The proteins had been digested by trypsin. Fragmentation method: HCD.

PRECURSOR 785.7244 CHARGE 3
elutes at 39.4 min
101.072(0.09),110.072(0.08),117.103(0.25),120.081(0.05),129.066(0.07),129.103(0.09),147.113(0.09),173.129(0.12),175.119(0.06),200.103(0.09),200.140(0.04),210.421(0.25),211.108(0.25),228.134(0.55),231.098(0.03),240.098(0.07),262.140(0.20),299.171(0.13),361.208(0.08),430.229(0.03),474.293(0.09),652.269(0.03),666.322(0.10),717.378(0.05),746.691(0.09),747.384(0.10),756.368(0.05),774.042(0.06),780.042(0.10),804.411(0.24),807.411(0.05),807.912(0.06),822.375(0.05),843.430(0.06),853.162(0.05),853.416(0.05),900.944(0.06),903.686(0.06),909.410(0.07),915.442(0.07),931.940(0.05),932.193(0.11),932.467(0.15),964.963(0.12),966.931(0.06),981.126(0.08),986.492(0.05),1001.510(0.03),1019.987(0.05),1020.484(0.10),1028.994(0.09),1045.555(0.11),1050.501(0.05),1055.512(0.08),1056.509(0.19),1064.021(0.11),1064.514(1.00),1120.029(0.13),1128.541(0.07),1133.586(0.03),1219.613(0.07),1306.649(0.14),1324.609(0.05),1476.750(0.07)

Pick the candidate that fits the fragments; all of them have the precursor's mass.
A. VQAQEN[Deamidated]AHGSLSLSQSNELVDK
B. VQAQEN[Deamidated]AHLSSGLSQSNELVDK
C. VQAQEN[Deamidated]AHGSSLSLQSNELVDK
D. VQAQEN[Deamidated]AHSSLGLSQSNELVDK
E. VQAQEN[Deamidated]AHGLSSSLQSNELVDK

(E)
b and y ions matched in the spectrum: 16 for A, 15 for B, 16 for C, 15 for D and 18 for E.

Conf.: high, 95%
Marked peaks: 101.07 [imm(Q)] | 110.07 [imm(H)] | 129.10 [y1-H2O] | 147.11 [y1] | 200.10 [QA internal] | 200.14 [a2] | 211.11 [b2-NH3] | 228.13 [b2] | 262.14 [y2] | 299.17 [b3] | 361.21 [y3] | 474.29 [y4] | 717.38 [y6] | 780.04 [precursor-NH3+++] | 804.41 [y7] | 807.41 [y15++] | 807.91 [y15++ 13C] | 915.44 [y8-NH3] | 932.47 [y8] | 964.96 [y18++] | 1019.99 [y19-H2O++] | 1020.48 [y19-NH3++] | 1028.99 [y19++] | 1045.56 [y9] | 1055.51 [y20-H2O++] | 1064.51 [y20++] | 1120.03 [y21-NH3++] | 1128.54 [y21++] | 1219.61 [y11] | 1306.65 [y12] | 1476.75 [y14]